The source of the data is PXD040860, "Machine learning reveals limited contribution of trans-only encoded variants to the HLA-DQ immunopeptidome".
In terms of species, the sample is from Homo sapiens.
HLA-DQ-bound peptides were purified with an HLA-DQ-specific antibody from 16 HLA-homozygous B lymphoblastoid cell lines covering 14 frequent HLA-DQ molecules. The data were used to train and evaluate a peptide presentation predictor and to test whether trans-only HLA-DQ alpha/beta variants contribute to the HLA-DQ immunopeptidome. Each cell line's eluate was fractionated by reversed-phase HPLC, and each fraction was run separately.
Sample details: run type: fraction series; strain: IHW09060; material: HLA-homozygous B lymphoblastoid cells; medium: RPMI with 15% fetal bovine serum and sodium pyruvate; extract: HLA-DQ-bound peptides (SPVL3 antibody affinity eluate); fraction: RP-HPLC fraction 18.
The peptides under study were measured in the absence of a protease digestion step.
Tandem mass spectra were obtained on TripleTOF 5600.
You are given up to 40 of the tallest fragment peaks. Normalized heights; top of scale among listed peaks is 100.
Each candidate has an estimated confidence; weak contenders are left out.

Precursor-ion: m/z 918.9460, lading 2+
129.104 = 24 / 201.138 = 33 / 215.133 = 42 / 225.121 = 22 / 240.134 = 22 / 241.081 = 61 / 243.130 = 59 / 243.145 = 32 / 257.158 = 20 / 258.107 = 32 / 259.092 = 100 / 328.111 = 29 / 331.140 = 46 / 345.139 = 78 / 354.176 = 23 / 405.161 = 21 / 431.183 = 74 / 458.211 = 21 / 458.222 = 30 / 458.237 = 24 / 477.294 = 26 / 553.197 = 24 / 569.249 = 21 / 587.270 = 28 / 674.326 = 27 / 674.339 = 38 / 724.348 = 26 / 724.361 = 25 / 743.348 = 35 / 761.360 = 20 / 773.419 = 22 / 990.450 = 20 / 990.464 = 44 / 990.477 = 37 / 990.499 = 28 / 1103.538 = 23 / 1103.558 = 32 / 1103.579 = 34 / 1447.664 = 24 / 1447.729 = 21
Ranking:
1. MAQKSQSTQISQELEE: fairly confident
Elemental formula: C74H125N21O31S
Mass error: +11.1 ppm
Share of listed intensity explained: 36%
Backbone bonds with an ion: 6 of 15
Source protein: Low affinity immunoglobulin epsilon Fc receptor (FCER2, P06734)
Residues: 79-94
Fragment ions: 259.092: y(2)-H2O; 345.139: int(SQE); 331.140: b(3); 990.464: b(9); 743.348: b(7)-H2O; 1103.558: b(10); 458.222: int(ISQE); 587.270: b(11)-NH3++; 674.326: b(6); 724.348: b(13)++; 1447.664: b(13); 761.360: b(7)